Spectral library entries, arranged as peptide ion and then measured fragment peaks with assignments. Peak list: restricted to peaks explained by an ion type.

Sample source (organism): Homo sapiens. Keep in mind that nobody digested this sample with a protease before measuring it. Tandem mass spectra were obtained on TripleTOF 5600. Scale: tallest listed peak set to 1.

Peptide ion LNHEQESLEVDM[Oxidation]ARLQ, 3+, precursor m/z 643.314
110.0720:0.428 [Imm-H]
395.1670:0.250 [internal HEQ]
416.2610:0.320 [y3]
487.3030:0.933 [y4]
634.3420:0.357 [y5]
645.2880:0.256 [y11-NH3++]
685.3640:0.608 [y6-CH4SO]
749.3590:0.973 [y6]
751.3200:0.239 [b6]
784.4270:0.344 [y7-CH4SO]
820.3640:0.400 [b7-H2O]
838.3620:0.568 [b7]
848.4240:1.000 [y7]
933.4480:0.881 [b8-H2O]
977.4780:0.363 [y8]
1080.4871:0.652 [b9]
1441.6560:0.279 [b12]
Chance of being right: 99%